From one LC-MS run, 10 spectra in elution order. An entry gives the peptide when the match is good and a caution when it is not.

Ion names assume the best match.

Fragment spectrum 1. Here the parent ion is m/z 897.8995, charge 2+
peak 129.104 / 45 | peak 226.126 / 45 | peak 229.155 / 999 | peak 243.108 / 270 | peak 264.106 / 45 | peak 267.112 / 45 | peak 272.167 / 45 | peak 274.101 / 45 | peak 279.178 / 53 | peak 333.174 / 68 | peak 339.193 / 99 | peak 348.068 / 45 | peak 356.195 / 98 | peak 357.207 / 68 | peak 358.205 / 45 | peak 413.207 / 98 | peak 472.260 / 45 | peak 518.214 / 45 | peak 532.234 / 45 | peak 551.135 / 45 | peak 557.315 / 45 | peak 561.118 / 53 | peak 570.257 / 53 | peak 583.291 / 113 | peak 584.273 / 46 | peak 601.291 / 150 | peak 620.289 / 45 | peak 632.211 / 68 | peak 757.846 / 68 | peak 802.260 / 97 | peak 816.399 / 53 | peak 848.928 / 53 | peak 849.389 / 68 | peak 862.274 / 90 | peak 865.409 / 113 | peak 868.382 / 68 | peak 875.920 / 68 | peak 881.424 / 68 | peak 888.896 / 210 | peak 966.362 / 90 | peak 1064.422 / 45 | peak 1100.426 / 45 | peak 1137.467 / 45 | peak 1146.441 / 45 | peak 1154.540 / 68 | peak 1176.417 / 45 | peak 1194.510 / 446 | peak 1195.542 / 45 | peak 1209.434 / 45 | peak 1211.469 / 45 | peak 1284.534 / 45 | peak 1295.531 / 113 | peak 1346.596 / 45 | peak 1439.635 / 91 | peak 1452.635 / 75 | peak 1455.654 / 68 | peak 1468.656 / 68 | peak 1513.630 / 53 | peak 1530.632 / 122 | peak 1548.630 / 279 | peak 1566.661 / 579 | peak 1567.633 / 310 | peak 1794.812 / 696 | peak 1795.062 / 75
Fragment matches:
229.155  y2
357.207  y3
816.399  y8
1194.510  y11
1295.531  y12
243.108  b2
356.195  b3
413.207  b4
601.291  b6
1566.661  b15
966.362  y9-NH3
583.291  b6-H2O
584.273  b6-NH3
881.424  b9-H3PO4
1146.441  b11-NH3
1468.656  b15-H3PO4
1548.630  b15-H2O
888.896  prec-H2O 2+
Peptide call: NQIGSTPNS[Phospho]PSSSTQPL
Probability correct: 90%
Formula: C70H116N21O32P

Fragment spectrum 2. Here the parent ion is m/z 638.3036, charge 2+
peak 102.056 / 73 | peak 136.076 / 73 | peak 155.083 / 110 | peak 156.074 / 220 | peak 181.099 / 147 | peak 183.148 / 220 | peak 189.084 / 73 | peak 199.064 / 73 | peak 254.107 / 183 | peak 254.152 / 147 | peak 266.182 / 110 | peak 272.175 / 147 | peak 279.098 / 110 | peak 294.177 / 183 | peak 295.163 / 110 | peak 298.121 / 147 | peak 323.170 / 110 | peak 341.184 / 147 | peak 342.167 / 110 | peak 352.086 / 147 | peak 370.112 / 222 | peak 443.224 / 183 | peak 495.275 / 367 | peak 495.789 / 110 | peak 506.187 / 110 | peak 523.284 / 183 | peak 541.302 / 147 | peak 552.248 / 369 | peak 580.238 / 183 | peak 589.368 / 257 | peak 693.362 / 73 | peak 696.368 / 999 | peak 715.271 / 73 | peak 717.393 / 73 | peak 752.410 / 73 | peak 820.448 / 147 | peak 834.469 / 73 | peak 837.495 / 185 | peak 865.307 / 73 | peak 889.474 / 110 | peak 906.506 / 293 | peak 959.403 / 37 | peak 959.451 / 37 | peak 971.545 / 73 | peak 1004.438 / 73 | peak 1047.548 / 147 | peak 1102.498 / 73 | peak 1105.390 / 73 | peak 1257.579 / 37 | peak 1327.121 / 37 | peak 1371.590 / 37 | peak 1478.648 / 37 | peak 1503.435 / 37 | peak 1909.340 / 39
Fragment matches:
156.074  y1
443.224  y4
696.368  y7
906.506  y9
189.084  b2
580.238  b5
495.275  y10-H3PO4 2+
352.086  b3-H2O
1102.498  b11-H2O
341.184  int PGVS
Peptide call: STT[Phospho]PIPGVSSLH
Probability correct: 65%
Also possible: another sequence or form, probability 35%

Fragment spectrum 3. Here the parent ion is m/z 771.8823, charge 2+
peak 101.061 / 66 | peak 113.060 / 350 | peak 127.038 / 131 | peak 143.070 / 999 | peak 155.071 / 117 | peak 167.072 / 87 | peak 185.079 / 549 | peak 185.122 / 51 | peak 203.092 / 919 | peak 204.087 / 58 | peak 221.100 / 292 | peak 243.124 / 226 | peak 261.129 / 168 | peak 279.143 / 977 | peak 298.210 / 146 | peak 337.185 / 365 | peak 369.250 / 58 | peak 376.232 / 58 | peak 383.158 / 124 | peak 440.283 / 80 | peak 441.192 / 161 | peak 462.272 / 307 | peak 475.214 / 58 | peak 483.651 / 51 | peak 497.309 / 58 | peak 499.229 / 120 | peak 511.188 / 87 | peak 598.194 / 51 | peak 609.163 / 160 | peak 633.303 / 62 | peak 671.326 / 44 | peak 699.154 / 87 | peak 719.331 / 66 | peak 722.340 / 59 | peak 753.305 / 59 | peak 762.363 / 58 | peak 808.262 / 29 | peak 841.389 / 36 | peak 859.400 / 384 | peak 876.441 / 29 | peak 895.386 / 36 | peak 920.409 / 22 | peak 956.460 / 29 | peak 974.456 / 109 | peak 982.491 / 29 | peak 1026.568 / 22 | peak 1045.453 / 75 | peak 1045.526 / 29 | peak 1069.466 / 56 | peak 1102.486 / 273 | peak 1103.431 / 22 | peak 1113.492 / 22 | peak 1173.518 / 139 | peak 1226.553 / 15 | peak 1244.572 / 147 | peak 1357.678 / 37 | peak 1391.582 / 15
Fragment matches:
633.303  y5
762.363  y6
859.400  y7
1045.453  y9
1102.486  y10
1173.518  y11
1244.572  y12
298.210  b3
369.250  b4
440.283  b5
497.309  b6
841.389  y7-H2O
1226.553  y12-H2O
Peptide call: ALLAAGADPELEDEK at M+1
Probability correct: 90%
Formula: C66H108N16O26

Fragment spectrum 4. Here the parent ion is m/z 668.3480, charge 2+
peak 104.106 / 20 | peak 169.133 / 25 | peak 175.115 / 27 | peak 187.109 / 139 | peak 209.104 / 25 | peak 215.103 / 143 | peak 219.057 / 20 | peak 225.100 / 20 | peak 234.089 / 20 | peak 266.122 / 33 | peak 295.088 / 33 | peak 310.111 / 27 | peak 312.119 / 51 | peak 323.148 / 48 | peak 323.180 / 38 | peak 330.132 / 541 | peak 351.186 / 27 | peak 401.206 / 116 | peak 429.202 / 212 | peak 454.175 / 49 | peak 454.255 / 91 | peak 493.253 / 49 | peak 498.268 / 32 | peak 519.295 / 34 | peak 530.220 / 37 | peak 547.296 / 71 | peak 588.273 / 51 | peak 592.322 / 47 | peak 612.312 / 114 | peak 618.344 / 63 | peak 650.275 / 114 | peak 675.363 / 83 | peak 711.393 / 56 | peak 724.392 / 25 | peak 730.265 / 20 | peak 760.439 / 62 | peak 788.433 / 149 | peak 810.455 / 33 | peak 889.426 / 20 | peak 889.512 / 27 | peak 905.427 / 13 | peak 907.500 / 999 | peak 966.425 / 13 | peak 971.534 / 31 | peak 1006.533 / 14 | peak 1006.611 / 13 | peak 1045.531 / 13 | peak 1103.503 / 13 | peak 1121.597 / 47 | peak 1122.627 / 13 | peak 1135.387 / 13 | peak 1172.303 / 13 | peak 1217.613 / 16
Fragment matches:
498.268  y5
612.312  y7
810.455  y9
907.500  y10
454.255  y10 2+
1121.597  y12
215.103  b2
330.132  b3
429.202  b4
724.392  b7
312.119  b3-H2O
187.109  a2
401.206  a4
209.104  int HA
323.148  int GGHA
Peptide call: DVDVPVVGGHAGIT
Probability correct: 90%
Formula: C58H94N16O20

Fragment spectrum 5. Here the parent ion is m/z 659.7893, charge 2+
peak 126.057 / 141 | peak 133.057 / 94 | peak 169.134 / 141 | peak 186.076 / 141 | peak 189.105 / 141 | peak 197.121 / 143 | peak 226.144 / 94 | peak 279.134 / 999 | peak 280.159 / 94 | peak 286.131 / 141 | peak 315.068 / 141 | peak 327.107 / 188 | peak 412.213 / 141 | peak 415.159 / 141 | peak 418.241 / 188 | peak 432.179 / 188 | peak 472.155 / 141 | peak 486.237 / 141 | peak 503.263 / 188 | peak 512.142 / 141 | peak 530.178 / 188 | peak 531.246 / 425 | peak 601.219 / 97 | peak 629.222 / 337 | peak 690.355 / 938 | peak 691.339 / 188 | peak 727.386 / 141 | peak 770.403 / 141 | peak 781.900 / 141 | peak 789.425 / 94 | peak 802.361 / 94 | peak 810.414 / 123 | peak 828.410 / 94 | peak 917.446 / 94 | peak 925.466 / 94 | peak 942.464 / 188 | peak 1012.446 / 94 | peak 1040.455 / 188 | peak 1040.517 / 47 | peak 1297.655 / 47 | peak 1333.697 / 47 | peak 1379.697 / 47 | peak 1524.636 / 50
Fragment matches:
279.134  y2
690.355  y6
315.068  b2
629.222  b5
1040.455  b9
531.246  b5-H3PO4
727.386  b7-H3PO4
828.410  b8-H3PO4
942.464  b9-H3PO4
1012.446  a9
Peptide call: S[Phospho]FSNIPVTNPY
Probability correct: 70%
Also possible: SFS[Phospho]NIPVTNPY, probability 30%
The fragments leave the site open.

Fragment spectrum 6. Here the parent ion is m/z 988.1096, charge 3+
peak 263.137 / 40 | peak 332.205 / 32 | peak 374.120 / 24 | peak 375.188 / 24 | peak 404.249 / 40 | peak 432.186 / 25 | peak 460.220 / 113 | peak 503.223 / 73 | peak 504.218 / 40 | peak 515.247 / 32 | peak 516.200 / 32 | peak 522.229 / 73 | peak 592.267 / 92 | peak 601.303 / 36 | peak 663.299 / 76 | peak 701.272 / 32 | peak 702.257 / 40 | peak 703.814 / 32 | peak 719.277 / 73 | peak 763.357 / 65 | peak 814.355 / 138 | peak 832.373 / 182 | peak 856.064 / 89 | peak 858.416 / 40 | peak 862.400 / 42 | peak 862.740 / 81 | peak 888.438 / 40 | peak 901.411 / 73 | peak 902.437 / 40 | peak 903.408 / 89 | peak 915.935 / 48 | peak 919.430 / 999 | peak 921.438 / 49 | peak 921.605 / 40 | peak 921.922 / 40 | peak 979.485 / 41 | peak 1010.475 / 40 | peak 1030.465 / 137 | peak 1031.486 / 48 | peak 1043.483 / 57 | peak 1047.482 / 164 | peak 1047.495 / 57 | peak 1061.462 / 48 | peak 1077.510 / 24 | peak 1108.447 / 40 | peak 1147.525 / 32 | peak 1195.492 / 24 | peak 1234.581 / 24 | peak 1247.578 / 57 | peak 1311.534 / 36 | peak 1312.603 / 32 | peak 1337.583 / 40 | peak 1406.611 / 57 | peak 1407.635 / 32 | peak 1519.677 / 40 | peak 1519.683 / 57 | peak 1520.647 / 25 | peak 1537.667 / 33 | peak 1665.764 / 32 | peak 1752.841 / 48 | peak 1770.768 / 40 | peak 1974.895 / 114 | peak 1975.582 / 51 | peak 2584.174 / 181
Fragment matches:
719.277  b7
832.373  b8
903.408  b9
1061.462  b11
1337.583  b13
1665.764  b16
1407.635  b27 2+
703.814  y13-NH3 2+
516.200  b5-NH3
701.272  b7-H2O
702.257  b7-NH3
814.355  b8-H2O
1043.483  b11-H2O
1406.611  b14-H2O
1519.683  b15-H2O
1520.647  b15-NH3
Peptide call: SNTETGEIAGTFESIQPSDTDLGS[Phospho]KAPK at M+2
Probability correct: 25%
Also possible: SNTETGEIAGTFESIQPS[Phospho]DTDLGSKAPK at M+2, probability 10%; SNTETGEIAGTFESIQPSDT[Phospho]DLGSKAPK at M+2, probability 5%; another sequence or form, probability 60%
The fragments leave the site open.

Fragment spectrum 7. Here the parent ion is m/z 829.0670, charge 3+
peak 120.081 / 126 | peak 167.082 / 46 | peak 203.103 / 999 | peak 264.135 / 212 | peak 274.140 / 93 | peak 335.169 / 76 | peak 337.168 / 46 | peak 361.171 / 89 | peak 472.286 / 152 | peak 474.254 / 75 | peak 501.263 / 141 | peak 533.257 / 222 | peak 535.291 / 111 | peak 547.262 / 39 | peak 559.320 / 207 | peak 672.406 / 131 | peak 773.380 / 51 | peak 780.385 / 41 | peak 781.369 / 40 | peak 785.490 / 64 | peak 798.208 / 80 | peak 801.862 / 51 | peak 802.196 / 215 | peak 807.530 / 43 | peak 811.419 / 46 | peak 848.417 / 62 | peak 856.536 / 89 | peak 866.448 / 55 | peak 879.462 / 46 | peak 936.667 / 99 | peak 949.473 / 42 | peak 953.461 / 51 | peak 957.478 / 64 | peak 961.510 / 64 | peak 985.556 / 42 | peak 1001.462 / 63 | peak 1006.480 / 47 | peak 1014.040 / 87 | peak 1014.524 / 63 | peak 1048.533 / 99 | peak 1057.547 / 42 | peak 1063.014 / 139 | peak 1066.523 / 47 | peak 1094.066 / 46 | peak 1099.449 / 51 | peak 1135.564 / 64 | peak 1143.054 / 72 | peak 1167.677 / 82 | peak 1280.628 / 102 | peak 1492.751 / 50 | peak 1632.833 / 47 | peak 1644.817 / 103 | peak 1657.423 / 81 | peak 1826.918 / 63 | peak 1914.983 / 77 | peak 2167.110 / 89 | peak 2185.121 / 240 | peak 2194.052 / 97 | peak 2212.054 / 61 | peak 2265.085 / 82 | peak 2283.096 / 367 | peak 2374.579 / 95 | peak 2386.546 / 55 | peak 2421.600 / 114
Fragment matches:
203.103  y2
274.140  y3
361.171  y4
474.254  y5
1006.480  b19 2+
1063.014  b20 2+
2212.054  b21
2283.096  b22
535.291  b6-H3PO4
848.417  b9-H3PO4
961.510  b10-H3PO4
1048.533  b11-H3PO4
1135.564  b12-H3PO4
957.478  b19-H3PO4 2+
2194.052  b21-H2O
1057.547  b21-H3PO4 2+
2185.121  b22-H3PO4
2265.085  b22-H2O
Peptide call: SLS[Phospho]PPAPDTLSSITEAHQVISAPS
Probability correct: 40%
Also possible: S[Phospho]LSPPAPDTLSSITEAHQVISAPS, probability 25%; SLSPPAPDTLSSIT[Phospho]EAHQVISAPS, probability 10%; SLSPPAPDT[Phospho]LSSITEAHQVISAPS, probability 5%; another sequence or form, probability 20%
The fragments leave the site open.

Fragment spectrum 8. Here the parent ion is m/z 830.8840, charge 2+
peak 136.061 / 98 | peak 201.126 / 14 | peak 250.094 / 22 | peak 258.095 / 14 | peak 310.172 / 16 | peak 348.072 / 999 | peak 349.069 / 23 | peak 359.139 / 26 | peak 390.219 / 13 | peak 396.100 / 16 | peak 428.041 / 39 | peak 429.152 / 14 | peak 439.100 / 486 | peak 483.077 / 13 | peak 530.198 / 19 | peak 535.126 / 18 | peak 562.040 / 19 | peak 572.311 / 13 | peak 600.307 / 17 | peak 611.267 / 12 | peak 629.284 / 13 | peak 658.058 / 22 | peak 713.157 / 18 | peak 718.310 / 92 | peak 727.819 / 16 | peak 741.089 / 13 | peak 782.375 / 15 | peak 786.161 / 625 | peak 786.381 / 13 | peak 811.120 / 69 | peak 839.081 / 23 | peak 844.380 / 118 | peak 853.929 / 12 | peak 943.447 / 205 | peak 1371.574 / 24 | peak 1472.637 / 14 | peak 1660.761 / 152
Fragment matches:
718.310  y7
600.307  b5
844.380  b7
943.447  b8
629.284  b11 2+
1371.574  b12
1472.637  b13
727.819  b13-H2O 2+
572.311  a5
1660.761  prec
Peptide call: RQESVEDVPC[Carbamidomethyl]GNTVA
Probability correct: 90%
Formula: C66H109N21O27S

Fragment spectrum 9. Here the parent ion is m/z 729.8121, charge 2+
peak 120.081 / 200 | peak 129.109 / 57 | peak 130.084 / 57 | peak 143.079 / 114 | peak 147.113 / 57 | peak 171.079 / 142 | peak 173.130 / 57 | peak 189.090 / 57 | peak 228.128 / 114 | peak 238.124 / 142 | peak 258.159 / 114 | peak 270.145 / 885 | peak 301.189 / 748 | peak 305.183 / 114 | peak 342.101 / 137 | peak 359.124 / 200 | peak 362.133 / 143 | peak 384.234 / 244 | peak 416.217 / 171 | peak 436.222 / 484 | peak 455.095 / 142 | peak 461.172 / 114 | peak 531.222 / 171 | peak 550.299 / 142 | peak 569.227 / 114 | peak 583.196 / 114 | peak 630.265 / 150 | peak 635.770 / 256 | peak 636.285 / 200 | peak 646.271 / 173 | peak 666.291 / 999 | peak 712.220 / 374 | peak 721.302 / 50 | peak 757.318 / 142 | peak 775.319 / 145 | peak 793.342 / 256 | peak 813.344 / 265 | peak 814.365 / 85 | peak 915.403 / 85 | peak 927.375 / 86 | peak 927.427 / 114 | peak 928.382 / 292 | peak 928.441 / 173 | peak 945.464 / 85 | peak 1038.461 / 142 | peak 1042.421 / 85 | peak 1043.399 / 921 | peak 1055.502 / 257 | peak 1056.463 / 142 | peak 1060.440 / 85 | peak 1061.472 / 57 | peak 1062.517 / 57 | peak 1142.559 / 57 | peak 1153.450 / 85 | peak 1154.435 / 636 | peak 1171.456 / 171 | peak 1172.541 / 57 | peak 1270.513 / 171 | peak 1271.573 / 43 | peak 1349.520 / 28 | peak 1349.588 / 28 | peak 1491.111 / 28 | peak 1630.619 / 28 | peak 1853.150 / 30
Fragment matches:
147.113  y1
301.189  y3
569.227  y5
666.291  y6
813.344  y7
928.382  y8
1043.399  y9
1171.456  y10
1270.513  y11
635.770  y11 2+
189.090  b2
416.217  b4
646.271  b6
793.342  b7
130.084  y1-NH3
1153.450  y10-H2O
1154.435  y10-NH3
1172.541  y11-H3PO4
171.079  b2-H2O
270.145  b3-H2O
775.319  b7-H2O
1060.440  b10-H3PO4
721.302  prec-NH3 2+
120.081  F immonium
Peptide call: STVQDDFPST[Phospho]PGK
Probability correct: 65%
Also possible: STVQDDFPS[Phospho]TPGK, probability 35%
The fragments leave the site open.

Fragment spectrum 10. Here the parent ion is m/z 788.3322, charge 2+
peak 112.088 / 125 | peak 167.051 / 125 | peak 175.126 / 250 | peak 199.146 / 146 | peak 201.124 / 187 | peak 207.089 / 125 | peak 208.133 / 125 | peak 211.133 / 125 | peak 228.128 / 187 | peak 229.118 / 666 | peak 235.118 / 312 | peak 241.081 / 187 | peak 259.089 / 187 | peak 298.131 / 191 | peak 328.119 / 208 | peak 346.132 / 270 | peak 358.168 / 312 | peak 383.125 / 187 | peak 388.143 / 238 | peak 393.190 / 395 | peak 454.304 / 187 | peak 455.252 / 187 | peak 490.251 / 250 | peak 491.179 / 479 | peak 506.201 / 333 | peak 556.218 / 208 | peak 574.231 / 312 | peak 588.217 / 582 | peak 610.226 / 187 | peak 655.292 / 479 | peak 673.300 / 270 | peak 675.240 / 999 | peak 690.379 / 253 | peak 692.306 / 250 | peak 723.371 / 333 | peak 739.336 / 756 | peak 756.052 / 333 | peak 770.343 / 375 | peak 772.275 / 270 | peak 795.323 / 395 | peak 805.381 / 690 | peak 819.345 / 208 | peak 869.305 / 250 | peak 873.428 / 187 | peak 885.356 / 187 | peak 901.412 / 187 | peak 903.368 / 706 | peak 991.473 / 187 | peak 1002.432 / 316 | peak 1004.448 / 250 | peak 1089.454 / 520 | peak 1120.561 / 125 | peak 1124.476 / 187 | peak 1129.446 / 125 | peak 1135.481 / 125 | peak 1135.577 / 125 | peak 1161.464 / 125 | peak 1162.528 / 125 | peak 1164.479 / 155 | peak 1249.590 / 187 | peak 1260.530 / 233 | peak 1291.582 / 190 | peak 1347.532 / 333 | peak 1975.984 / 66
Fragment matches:
588.217  y5
675.240  y6
903.368  y8
1002.432  y9
1089.454  y10
1347.532  y12
229.118  b2
358.168  b3
574.231  b5
673.300  b6
901.412  b8
393.190  y4-H3PO4
490.251  y5-H3PO4
692.306  y7-H3PO4
772.275  y7-H2O
805.381  y8-H3PO4
885.356  y8-H2O
991.473  y10-H3PO4
1249.590  y12-H3PO4
556.218  b5-H2O
655.292  b6-H2O
1291.582  b12-H3PO4
201.124  a2
739.336  prec-H3PO4 2+
235.118  int PH
Peptide call: VEEESVLDSPHS[Phospho]PA
Probability correct: 98%
Formula: C63H99N16O29P

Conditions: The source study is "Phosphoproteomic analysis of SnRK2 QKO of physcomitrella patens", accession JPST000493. The study looks for phosphoproteins that act downstream of SnRK2 protein kinases in abscisic acid (ABA) signalling in the moss Physcomitrella patens. Phosphoproteomes of a SnRK2 quadruple knockout mutant were measured by label-free LC-MS/MS, presumably alongside wild type. Sample conditions: organism: Physcomitrella patens. The peptides result from digestion with trypsin. The instrument in this experiment was TripleTOF 5600.